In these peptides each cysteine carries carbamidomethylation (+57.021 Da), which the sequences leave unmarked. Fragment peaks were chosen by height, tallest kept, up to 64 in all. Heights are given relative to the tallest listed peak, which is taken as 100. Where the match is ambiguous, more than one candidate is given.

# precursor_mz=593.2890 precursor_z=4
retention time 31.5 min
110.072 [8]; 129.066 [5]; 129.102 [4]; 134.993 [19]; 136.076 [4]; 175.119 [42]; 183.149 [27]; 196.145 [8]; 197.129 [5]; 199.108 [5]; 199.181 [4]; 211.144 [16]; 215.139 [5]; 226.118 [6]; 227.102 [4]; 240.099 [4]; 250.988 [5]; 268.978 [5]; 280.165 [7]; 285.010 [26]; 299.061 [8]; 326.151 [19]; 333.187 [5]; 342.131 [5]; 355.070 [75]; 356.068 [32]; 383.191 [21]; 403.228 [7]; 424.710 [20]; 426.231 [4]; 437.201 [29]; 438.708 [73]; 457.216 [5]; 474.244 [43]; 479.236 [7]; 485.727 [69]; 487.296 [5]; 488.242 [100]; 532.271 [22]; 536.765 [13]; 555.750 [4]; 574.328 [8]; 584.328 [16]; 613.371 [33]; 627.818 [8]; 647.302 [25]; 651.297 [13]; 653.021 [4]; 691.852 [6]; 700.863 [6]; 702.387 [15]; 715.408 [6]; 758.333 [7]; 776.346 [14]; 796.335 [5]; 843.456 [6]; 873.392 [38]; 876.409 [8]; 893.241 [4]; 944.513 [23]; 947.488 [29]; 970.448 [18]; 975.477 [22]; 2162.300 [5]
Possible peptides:
1. GRGGEHGPQVPLSQPPEDELDR, secure, 99%
Mods: none
Share of listed intensity explained: 57%
Cleavages seen: 12 of 21
Species: Homo sapiens
Order taken from the database: G1-E5, H6-G7, P8-Q9, L12-Q14, L20-D21
Assigned peaks:
| m/z | ion |
|---|---|
| 110.07 | imm(H) |
| 175.12 | y1 |
| 183.15 | int. PL-CO |
| 197.13 | int. VP |
| 199.11 | int. PE-CO |
| 211.14 | int. PL |
| 226.12 | int. PQ |
| 227.10 | int. PE |
| 326.15 | b7 2+ |
| 342.13 | int. PED |
| 403.23 | y3 |
| 437.20 | y7 2+ |
| 438.71 | b9 2+ |
| 457.22 | b5 |
| 479.24 | b10-H2O 2+ |
| 485.73 | y8 2+ |
| 488.24 | b10 2+ |
| 532.27 | y4 |
| 536.77 | b11 2+ |
| 627.82 | b13-H2O 2+ |
| 647.30 | y5 |
| 651.30 | b7 |
| 691.85 | b14-H2O 2+ |
| 700.86 | b14 2+ |
| 758.33 | y6-H2O |
| 776.35 | y6 |
| 873.39 | y7 |
| 876.41 | b9 |
| 970.45 | y8 |
| 975.48 | b10 |

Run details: Sample from Homo sapiens. Peptides were generated by digestion with trypsin. Fragmentation = HCD.